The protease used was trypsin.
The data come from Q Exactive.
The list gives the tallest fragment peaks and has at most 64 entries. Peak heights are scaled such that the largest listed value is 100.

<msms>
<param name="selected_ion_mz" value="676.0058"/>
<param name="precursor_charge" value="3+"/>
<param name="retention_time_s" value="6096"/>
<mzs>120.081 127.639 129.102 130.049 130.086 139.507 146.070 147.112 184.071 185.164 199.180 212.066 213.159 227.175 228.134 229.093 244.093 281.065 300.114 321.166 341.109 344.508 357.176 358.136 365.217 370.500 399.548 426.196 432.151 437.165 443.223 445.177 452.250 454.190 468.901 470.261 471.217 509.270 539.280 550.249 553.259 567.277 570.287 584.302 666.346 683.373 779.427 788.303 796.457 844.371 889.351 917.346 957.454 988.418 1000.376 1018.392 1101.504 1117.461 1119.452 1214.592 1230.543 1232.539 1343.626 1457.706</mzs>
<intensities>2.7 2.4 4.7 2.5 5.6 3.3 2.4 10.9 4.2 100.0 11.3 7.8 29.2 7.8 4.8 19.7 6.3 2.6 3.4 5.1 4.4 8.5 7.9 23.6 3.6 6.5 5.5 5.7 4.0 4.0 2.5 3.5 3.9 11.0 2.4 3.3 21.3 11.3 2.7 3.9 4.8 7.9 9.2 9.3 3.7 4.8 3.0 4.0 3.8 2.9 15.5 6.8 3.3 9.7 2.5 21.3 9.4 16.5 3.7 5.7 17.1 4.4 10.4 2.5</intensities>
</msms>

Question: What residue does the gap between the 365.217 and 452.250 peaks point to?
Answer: Subtraction gives 87.033, which matches the residue mass of serine (S) (87.032).

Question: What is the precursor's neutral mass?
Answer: The calculation (m/z − 1.00728) × 3 returns 2024.996 Da.

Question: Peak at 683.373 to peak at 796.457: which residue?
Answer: Observed difference: 113.084. Matching residue: leucine or isoleucine (L/I). Residue mass: 113.084.

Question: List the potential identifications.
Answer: VLNNEIILVTC[Glutathione]GSAFK
Est. probability: 90%

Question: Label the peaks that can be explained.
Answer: 147.112 y1 +K, 365.217 y3 +AF, 452.250 y4 +S, 509.270 y5 +G, 917.346 y6 +C[Glutathione], 1018.392 y7 +T, 1117.461 y8 +V, 1230.543 y9 +L, 1343.626 y10 +I, 213.159 b2 +VL, 570.287 b5 +NNE, 683.373 b6 +I, 796.457 b7 +I, 129.102 y1-H2O, 130.086 y1-NH3, 1000.376 y7-H2O, 553.259 b5-NH3, 666.346 b6-NH3, 779.427 b7-NH3, 185.164 a2, 199.180 internal-II-CO, 227.175 internal-II, 228.134 internal-LN, 229.093 internal-NN, 244.093 internal-NE, 357.176 internal-NEI, 358.136 internal-NNE, 470.261 internal-NEII, 471.217 internal-LNNE, 120.081 imm. F

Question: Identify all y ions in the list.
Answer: y1, y3, y4, y5, y6, y7, y8, y9 and y10.